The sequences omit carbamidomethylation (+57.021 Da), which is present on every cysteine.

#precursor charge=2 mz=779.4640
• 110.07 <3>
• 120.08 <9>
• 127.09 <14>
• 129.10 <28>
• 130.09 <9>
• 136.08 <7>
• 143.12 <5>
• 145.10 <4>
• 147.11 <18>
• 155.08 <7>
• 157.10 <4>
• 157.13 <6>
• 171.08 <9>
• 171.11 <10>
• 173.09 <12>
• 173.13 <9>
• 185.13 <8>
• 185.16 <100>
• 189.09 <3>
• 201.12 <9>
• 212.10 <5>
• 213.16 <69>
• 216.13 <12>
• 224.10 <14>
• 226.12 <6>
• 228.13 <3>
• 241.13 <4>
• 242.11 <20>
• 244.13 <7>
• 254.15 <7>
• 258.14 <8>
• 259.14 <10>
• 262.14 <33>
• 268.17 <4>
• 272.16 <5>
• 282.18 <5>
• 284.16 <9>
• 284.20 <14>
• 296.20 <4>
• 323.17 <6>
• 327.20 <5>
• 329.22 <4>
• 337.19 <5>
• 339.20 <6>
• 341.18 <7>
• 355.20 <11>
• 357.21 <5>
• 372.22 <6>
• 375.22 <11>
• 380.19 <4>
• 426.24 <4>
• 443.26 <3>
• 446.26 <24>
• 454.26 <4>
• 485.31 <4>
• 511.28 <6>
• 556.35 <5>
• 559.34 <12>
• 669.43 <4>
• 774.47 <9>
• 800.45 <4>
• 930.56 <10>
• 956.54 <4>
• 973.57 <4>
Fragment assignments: 147.11 -> y(1) +K, 262.14 -> y(2) +D, 375.22 -> y(3) +I, 446.26 -> y(4) +A, 559.34 -> y(5) +I, 973.57 -> y(9), 213.16 -> b(2) +IV, 284.20 -> b(3) +A, 129.10 -> y(1)-H2O, 130.09 -> y(1)-NH3, 244.13 -> y(2)-H2O, 357.21 -> y(3)-H2O, 800.45 -> y(7)-NH3, 956.54 -> y(9)-NH3, 454.26 -> b(5)-H2O, 185.16 -> a(2), 143.12 -> int. VA-CO, 145.10 -> int. AT-CO, 155.08 -> int. AT-H2O, 157.10 -> int. GV, 157.13 -> int. IA-CO, 171.08 -> int. TS-H2O, 171.11 -> int. VA, 173.09 -> int. AT, 173.13 -> int. SL-CO, 185.13 -> int. IA, 189.09 -> int. TS, 201.12 -> int. SL, 241.13 -> int. SK(carb)-H2O, 254.15 -> int. VAT-H2O, 258.14 -> int. SLG, 259.14 -> int. SK(carb), 272.16 -> int. VAT, 372.22 -> int. SK(carb)I, 443.26 -> int. SK(carb)IA
Proposed sequence: IVATSLGVSK(carb)IAIDK
Confidence in the match: low
Other possibilities: (carb)-IVATSLGVSKIAIDK (very low)
Same sequence; the site is what is uncertain.
Observed mass: 1556.913 Da

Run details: The proteins were cleaved with trypsin. Fragmentation method: HCD.